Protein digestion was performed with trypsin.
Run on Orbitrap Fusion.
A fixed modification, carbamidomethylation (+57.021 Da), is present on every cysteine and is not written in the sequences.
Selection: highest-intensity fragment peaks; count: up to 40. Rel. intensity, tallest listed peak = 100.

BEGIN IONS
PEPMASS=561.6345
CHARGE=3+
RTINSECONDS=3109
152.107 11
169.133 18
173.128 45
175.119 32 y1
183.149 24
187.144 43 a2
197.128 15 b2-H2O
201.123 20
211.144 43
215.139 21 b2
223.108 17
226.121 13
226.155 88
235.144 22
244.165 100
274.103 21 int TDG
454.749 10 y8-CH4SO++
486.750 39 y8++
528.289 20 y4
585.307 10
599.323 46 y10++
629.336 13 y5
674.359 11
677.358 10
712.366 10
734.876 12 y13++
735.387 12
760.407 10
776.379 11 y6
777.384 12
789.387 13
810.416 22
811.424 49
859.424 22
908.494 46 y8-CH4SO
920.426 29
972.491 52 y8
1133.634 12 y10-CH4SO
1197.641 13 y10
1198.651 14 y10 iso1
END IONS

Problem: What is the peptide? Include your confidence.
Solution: LTDGVPKPVM[Oxidation]TPQQR, almost certain, 99%

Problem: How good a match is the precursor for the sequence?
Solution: Calculated m/z: 561.6347; error: -0.3 ppm.

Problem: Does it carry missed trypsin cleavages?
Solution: Zero missed sites.

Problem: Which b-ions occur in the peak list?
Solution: b2.